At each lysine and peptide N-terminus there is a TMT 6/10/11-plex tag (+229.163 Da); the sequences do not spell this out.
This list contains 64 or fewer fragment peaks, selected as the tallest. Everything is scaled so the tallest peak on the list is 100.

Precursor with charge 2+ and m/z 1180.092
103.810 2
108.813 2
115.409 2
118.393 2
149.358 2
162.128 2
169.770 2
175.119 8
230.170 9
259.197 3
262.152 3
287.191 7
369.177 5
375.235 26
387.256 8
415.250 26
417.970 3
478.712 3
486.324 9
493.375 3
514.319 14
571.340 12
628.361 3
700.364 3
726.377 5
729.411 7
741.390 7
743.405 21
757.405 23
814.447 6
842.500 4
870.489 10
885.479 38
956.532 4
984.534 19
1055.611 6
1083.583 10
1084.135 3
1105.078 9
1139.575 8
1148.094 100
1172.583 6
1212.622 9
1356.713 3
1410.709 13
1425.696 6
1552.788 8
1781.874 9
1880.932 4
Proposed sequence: GQVGGEINVEM(+15.99)DAAPGVDLSR (99%)
Share of listed intensity explained: 82%; Bonds covered: 14 of 20; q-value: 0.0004; Measured neutral mass: 2358.169 Da; Order not shown by the fragments: V9-D12, P15-D18
Peak assignments: 175.119 is y1, 230.170 is whole tag, 259.197 is a1, 262.152 is y2, 287.191 is b1, 369.177 is int(PGVD), 375.235 is y3, 387.256 is a2, 415.250 is b2, 486.324 is a3, 514.319 is b3, 571.340 is b4, 628.361 is b5, 726.377 is y7-NH3, 729.411 is a6, 743.405 is y7, 757.405 is b6, 814.447 is y8, 870.489 is b7, 885.479 is y9, 956.532 is a8, 984.534 is b8, 1148.094 is p-CH4SO^2, 1410.709 is b12-CH4SO, 1425.696 is y14-CH4SO, 1552.788 is b14-CH4SO, 1781.874 is y18-CH4SO, 1880.932 is y19-CH4SO

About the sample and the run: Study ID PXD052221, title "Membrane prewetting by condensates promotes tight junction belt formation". Species: Canis lupus familiaris. Recorded for this sample: strain: MDCK-II. Digestion of the proteins employed trypsin. Instrument: Orbitrap Fusion Lumos.